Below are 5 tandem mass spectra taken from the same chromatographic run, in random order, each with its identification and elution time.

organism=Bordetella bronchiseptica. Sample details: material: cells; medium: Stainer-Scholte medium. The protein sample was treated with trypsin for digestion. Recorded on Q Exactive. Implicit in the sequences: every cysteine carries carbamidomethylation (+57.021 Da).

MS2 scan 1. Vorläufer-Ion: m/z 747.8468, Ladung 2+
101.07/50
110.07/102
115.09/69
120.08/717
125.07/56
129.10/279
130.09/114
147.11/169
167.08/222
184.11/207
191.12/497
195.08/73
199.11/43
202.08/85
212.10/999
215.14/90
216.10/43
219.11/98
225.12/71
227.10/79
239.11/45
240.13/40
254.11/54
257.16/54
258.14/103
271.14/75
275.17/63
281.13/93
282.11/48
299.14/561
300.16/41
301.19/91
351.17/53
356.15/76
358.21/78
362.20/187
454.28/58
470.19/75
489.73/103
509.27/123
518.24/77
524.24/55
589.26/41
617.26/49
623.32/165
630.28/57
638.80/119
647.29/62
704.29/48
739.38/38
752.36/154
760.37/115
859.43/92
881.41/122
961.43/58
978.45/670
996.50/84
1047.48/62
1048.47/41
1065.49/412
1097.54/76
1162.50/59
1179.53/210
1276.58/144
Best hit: AFPNSPEENFSQK (high)
Peak identities:
- 212.10: internal PN
- 120.08: immonium F
- 978.45: y8
- 299.14: internal PNS
- 191.12: a2
- 1065.49: y9
- 129.10: y1-H2O
- 1179.53: y10
- 184.11: internal PN-CO
- 362.20: y3
- 147.11: y1
- 623.32: y5
- 752.36: y6
- 1276.58: y11
- 509.27: y4
- 881.41: y7
- 638.80: y11^2
- 130.09: y1-NH3
- 489.73: y8^2
- 258.14: y2-NH3
- 219.11: b2
- 281.13: internal PNS-H2O
- 202.08: internal NS
- 227.10: internal PE
- 356.15: internal PEE
- 470.19: internal PEEN
- 275.17: y2
- 1047.48: y9-H2O
- 1162.50: y10-NH3
- 961.43: y8-NH3
- 630.28: y11-NH3^2
- 524.24: y9-H2O^2
- 257.16: y2-H2O
- 101.07: immonium Q
- 617.26: internal PEENF
- 704.29: internal PEENFS
- 199.11: internal PE-CO
- 216.10: internal SQ
- 1048.47: y9-NH3
Eluted at 107.6 min

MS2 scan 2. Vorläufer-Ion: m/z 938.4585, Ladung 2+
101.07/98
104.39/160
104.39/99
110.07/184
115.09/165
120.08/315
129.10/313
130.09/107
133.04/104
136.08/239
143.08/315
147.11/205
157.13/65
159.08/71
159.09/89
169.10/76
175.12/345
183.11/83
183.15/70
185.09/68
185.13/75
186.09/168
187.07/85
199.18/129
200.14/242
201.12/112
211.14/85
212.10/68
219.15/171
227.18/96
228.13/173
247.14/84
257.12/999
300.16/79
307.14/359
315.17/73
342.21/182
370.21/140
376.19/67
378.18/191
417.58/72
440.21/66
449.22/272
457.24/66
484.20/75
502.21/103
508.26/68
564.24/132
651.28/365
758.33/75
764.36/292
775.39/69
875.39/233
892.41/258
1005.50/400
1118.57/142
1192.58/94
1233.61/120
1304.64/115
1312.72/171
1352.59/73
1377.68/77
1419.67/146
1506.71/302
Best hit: AANLSDADIIQLSDAACK (high)
Peak identities:
- 257.12: b3
- 1005.50: y9
- 651.28: y6
- 307.14: y2
- 143.08: b2
- 129.10: y1-H2O
- 1506.71: y14
- 764.36: y7
- 449.22: y4
- 892.41: y8
- 200.14: internal NL-CO
- 875.39: y8-NH3
- 147.11: y1
- 378.18: y3
- 342.21: a4
- 228.13: internal NL
- 186.09: internal AN
- 115.09: a2
- 1419.67: y13
- 1118.57: y10
- 370.21: b4
- 564.24: y5
- 199.18: internal II-CO
- 1233.61: y11
- 1304.64: y12
- 201.12: internal LS
- 130.09: y1-NH3
- 133.04: immonium C(cam)
- 101.07: immonium Q
- 227.18: internal II
- 187.07: internal DA
- 183.11: internal LS-H2O
- 300.16: internal ADI
- 758.33: b8
- 315.17: internal NLS
- 159.08: internal DA-CO
- 440.21: b5-NH3
- 457.24: b5
Eluted at 182.6 min

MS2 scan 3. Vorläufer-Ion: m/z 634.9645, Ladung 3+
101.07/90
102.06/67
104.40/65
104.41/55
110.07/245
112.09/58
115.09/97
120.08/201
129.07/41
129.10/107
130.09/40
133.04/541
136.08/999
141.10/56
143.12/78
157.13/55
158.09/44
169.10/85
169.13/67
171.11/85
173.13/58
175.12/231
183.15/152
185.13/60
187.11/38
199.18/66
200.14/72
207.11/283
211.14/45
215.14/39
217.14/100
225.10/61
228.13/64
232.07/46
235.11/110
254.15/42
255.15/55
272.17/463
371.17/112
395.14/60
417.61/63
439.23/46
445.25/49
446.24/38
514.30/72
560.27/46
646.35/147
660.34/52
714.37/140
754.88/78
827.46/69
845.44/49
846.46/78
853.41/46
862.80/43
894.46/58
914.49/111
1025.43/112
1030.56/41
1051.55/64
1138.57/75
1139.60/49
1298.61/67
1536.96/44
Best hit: YACPICSHSLAELEPR (high)
Peak identities:
- 136.08: immonium Y
- 133.04: immonium C(cam)
- 272.17: y2
- 207.11: a2
- 110.07: immonium H
- 175.12: y1
- 183.15: internal PI-CO
- 714.37: y6
- 371.17: internal CPI
- 914.49: y8
- 235.11: b2
- 754.88: y13^2
- 1138.57: y10
- 514.30: y4
- 827.46: y7
- 102.06: immonium E
- 1298.61: y11
- 1051.55: y9
- 225.10: internal SH
- 395.14: b3
- 185.13: internal LA
- 112.09: immonium R-NH3
- 157.13: internal LA-CO
- 255.15: y2-NH3
- 232.07: internal AC
- 211.14: internal PI
- 158.09: y1-NH3
Eluted at 141.4 min

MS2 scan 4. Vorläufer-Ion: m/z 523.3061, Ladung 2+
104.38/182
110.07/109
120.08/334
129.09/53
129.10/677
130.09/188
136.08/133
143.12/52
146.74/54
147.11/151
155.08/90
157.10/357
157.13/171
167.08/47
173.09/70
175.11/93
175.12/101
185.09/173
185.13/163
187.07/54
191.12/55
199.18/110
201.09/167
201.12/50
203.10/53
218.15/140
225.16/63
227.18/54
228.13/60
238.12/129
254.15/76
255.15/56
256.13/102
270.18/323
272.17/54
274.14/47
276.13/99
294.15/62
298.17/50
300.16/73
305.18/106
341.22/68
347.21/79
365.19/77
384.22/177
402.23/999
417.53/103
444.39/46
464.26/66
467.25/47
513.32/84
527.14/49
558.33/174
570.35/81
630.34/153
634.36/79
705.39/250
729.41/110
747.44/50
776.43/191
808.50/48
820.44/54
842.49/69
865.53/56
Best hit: GVLAFGVPSAK (high)
Peak identities:
- 402.23: y4
- 129.10: a2
- 157.10: b2
- 120.08: immonium F
- 270.18: b3
- 705.39: y7
- 776.43: y8
- 130.09: y1-NH3
- 384.22: y4-H2O
- 558.33: y6
- 185.09: internal PS
- 157.13: internal LA-CO
- 185.13: internal LA
- 147.11: y1
- 218.15: y2
- 238.12: internal PSA-H2O
- 305.18: y3
- 256.13: internal PSA
- 276.13: internal AFG
- 254.15: internal GVP
- 341.22: b4
- 201.12: y2-NH3
- 167.08: internal PS-H2O
Further peaks fit a co-eluting peptide: EAVLGLVAM(+15.99)K [z=2] - b2 201.09, y2 294.15, b3 300.16, y3 365.19, y4 464.26, y6 634.36, y7 747.44
Eluted at 147.3 min

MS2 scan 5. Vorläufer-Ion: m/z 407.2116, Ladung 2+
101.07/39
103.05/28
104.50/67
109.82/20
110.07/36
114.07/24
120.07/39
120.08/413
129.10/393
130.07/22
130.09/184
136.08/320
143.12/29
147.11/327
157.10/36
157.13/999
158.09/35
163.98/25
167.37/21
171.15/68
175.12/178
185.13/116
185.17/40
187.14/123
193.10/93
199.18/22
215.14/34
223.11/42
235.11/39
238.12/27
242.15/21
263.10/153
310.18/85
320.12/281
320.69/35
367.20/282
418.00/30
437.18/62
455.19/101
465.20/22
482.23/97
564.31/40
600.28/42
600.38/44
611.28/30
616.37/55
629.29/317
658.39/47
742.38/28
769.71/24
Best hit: AIFDGYK (high)
Peak identities:
- 157.13: a2
- 120.08: immonium F
- 129.10: y1-H2O
- 147.11: y1
- 136.08: immonium Y
- 629.29: y5
- 367.20: y3
- 320.12: internal FDG
- 130.09: y1-NH3
- 263.10: internal FD
- 185.13: b2
- 482.23: y4
- 310.18: y2
- 235.11: internal FD-CO
- 611.28: y5-H2O
- 742.38: y6
- 465.20: y4-NH3
Eluted at 94.6 min